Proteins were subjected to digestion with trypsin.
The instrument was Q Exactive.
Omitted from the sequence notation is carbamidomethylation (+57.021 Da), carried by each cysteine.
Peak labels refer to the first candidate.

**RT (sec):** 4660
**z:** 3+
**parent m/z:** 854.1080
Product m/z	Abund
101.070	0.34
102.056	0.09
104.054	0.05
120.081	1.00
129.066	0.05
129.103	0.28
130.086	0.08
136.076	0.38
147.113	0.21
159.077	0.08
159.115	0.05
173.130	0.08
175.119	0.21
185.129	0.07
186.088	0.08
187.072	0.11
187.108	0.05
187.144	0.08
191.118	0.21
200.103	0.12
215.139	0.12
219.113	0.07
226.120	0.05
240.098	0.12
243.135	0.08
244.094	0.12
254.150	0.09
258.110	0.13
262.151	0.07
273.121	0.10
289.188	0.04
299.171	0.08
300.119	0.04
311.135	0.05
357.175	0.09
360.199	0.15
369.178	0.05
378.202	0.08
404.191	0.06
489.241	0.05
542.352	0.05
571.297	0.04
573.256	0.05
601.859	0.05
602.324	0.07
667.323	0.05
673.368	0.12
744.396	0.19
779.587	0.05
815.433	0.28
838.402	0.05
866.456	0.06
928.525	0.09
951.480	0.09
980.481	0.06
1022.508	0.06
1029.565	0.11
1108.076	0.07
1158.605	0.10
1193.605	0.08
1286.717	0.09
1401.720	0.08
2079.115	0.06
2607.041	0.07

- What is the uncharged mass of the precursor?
  With 1.00728 as the proton mass, (m/z − 1.00728) × 3 = 2559.302 Da.

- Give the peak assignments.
  imm. Q 101.070; imm. E 102.056; imm. F 120.081; y1 175.119; internal LA 185.129; internal QG 186.088; internal TL-CO 187.144; a2 191.118; internal AQ 200.103; internal TL 215.139; b2 219.113; internal EQ-H2O 240.098; internal LE 243.135; internal QD 244.094; internal EQ 258.110; internal SGQ 273.121; internal QGL 299.171; internal LEN 357.175; y3 360.199; b4 404.191; y4 489.241; y11-NH3^2 571.297; y5 602.324; y6 673.368; y7 744.396; y8 815.433; y9 928.525; y19^2 1022.508; y10 1029.565; y11 1158.605; b23^2 1193.605; y12 1286.717; y13 1401.720

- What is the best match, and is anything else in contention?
  FAQGLSGQLEQDKETLAAALENAR (confidence 99%)